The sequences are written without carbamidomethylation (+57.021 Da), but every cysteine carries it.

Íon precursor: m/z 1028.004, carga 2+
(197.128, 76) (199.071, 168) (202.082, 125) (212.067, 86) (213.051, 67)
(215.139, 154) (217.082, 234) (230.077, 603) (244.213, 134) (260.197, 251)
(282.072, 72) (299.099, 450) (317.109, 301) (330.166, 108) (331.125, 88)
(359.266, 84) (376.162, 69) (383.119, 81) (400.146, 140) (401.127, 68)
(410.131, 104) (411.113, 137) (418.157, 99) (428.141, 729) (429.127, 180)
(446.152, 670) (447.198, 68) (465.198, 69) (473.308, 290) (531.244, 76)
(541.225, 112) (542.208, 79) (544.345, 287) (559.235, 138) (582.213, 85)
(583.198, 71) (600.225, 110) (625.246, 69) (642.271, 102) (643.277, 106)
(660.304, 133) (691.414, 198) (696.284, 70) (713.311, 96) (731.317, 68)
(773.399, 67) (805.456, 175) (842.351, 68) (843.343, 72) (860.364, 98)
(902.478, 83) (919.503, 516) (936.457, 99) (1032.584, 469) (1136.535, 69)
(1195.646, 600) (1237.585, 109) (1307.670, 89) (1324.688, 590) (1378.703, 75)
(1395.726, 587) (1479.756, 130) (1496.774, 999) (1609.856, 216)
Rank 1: DNSEITAEYINNFANVIK
Posterior probability: 99%
Modifications: none
Matched intensity: 86%
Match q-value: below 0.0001
Precursor neutral mass: 2053.993 Da
Order taken from the database: D1-N2, I17-K18
Peak assignments: 260.197 y2 +IK, 359.266 y3 +V, 473.308 y4 +N, 544.345 y5 +A, 691.414 y6 +F, 805.456 y7 +N, 919.503 y8 +N, 1032.584 y9 +I, 1195.646 y10 +Y, 1324.688 y11 +E, 1395.726 y12 +A, 1496.774 y13 +T, 1609.856 y14 +I, 230.077 b2 +DN, 317.109 b3 +S, 446.152 b4 +E, 559.235 b5 +I, 731.317 b7 +TA, 860.364 b8 +E, 902.478 y8-NH3, 1307.670 y11-NH3, 1378.703 y12-NH3, 1479.756 y13-NH3, 212.067 b2-H2O, 213.051 b2-NH3, 299.099 b3-H2O, 428.141 b4-H2O, 429.127 b4-NH3, 541.225 b5-H2O, 542.208 b5-NH3, 642.271 b6-H2O, 713.311 b7-H2O, 842.351 b8-H2O, 843.343 b8-NH3, 202.082 a2, 418.157 a4, 531.244 a5, 197.128 int IT-H2O, 199.071 int SE-H2O, 215.139 int IT, 217.082 int SE, 330.166 int SEI, 331.125 int NSE, 376.162 int NNF, 447.198 int NNFA, 465.198 int TAEY

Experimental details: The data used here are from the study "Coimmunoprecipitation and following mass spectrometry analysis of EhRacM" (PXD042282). Source organism: Entamoeba histolytica HM-1:IMSS. The study asks which proteins bind the Rho small GTPase EhRacM, a negative regulator of macropinocytosis in Entamoeba histolytica. HA-tagged EhRacM and an empty HA vector (mock) were expressed in trophozoites, crosslinked, and immunoprecipitated with anti-HA. Three independent co-IP pairs were analysed by shotgun proteomics. Sample details: strain: HM-1:IMSS; material: trophozoites; genotype: empty vector (pEhEx-HA mock); treatment: DSP crosslinking; medium: BIS medium; extract: anti-HA co-immunoprecipitation eluate. The sample was digested using trypsin. Run on Orbitrap Fusion Lumos.